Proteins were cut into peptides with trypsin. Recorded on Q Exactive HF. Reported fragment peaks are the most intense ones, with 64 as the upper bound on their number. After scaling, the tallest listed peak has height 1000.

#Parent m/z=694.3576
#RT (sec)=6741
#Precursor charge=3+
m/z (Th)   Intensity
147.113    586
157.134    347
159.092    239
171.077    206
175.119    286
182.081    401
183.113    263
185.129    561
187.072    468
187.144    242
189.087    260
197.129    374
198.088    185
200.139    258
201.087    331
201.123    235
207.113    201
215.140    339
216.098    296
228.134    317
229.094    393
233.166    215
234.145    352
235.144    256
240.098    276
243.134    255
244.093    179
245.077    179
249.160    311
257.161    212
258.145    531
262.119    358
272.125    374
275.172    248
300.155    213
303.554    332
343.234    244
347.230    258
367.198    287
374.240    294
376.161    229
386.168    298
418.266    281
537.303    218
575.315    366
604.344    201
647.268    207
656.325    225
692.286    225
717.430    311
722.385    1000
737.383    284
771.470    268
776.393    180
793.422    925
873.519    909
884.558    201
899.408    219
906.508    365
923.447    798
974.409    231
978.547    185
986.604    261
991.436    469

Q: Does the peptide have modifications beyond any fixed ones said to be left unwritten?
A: No modification to report.

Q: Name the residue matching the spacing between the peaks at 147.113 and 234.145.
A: Peak-to-peak difference 87.032; matches serine (S), residue mass 87.032.

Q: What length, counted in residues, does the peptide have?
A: 19 amino acid residues.

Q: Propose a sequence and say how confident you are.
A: IYGNDEIGELALAFNNLSK - 0.99

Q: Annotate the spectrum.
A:
y1	147.11
y2	234.15
a2	249.16
int(EIG)	300.16
y3	347.23
int(FNN)	376.16
y10-NH3++	537.30
y5	575.32
b6	692.29
y6	722.39
y7-NH3	776.39
y7	793.42
y8	906.51
b9-NH3	974.41
b9	991.44
Likely also present: IAEAEAAGADYVGEAEYVQK [z=3] - b2 185.13, y2 275.17, y3 374.24, b7 656.33, y6 737.38, b10 899.41, y8 923.45